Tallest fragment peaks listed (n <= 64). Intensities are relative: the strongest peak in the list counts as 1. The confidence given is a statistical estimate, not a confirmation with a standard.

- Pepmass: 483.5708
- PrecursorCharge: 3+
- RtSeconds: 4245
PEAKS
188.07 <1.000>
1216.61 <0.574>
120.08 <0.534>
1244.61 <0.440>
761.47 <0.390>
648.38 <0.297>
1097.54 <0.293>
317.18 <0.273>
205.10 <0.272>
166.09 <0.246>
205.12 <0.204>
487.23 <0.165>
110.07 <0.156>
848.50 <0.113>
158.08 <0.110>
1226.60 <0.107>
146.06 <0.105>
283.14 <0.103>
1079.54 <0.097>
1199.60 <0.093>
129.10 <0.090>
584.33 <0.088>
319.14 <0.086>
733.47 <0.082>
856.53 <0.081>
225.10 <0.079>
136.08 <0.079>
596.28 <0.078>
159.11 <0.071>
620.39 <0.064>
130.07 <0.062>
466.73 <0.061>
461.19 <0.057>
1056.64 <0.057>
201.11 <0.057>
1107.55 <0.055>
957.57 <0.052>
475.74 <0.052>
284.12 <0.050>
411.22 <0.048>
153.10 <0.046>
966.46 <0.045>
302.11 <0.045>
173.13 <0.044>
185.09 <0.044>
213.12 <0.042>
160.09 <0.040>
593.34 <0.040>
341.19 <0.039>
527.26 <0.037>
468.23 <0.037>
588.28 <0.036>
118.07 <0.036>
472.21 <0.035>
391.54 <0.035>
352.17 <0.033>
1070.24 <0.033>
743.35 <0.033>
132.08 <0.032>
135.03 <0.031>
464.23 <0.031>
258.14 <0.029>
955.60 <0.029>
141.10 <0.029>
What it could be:
#1 HSKENPKEFFW	confident
Modified residues: none; Explained intensity: 37%; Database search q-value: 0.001; Protein match: RNA ligase 1 (RLIG1, Q8N999); Neutral mass: 1447.691 Da; Order not fixed by the main ion series: H1-S2, K3-N5, P6-K7
Identified fragments: a10 at 1216.61, Imm-F at 120.08, b10 at 1244.61, b9 at 1097.54, y1 at 205.10, Imm-H at 110.07, b10-H2O at 1226.60, b9-H2O at 1079.54, b2 at 225.10, b5 at 596.28, b8-H2O++ at 466.73, b8++ at 475.74, b7++ at 411.22, y2 at 352.17, b4-H2O at 464.23

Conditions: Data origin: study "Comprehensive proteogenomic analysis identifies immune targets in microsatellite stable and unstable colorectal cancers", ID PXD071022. Source species: Homo sapiens. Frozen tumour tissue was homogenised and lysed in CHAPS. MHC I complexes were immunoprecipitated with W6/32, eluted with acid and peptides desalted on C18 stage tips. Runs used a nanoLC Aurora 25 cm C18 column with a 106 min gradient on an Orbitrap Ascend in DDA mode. Experimental condition: material: primary tumor tissue (colon); clinical group: colorectal adenocarcinoma; extract: HLA class I peptides (W6/32 immunoprecipitation). No enzymatic digestion preceded the measurement of these peptides. What were the spectra measured on? Orbitrap Ascend.